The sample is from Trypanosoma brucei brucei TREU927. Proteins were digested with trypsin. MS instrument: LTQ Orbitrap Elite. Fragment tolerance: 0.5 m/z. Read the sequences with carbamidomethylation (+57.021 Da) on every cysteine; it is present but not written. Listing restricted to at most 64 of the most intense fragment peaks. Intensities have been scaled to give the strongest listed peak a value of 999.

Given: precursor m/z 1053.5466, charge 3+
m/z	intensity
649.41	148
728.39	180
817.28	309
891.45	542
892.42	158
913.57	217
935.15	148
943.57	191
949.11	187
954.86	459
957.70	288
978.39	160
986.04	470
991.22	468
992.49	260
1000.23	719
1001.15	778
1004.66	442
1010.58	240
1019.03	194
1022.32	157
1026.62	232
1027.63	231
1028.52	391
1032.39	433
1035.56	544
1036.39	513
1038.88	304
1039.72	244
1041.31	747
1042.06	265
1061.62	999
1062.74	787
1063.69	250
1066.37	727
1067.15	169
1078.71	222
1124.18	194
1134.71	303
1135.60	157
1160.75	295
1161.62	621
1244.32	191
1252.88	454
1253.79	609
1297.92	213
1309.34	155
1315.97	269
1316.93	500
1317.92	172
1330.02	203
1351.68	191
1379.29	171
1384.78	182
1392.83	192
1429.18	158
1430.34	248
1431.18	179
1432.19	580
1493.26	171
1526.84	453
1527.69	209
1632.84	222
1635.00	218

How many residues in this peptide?
28 amino acid residues.

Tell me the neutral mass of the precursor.
3157.618 Da, obtained as 3 × (m/z − 1.00728).

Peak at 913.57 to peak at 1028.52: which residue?
Gap of 114.95 observed, consistent with residue mass 115.03 for aspartate (D).

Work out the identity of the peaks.
* 649.41 = b11++ or y12++
* 728.39 = y7
* 817.28 = y15++
* 891.45 = y8
* 892.42 = y8 M+1
* 913.57 = b8
* 954.86 = y25+++
* 992.49 = y26+++
* 1000.23 = b17++
* 1004.66 = y9
* 1010.58 = b9-H2O
* 1028.52 = b9
* 1061.62 = y10
* 1062.74 = y10 M+1
* 1066.37 = y19++
* 1134.71 = b20++
* 1160.75 = y11
* 1252.88 = y22++
* 1297.92 = y12
* 1316.93 = y23++
* 1330.02 = b23++
* 1379.29 = b24++
* 1384.78 = y13
* 1429.18 = b25++
* 1526.84 = b13
* 1527.69 = b13 M+1
* 1632.84 = y15

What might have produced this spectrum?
{"SPITQKEEDRLNDTFSHVGLYNIVVGAR": "99%"}

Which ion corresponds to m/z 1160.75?
The identity of the m/z 1160.75 peak is y11: the last 11 residues (VGLYNIVVGAR), charge 1+.

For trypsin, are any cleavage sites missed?
No cut occurred after K6 and R10, so the count is 2.

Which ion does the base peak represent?
The signal at m/z 1061.62 is annotated y10: the last 10 residues (GLYNIVVGAR), charge 1+.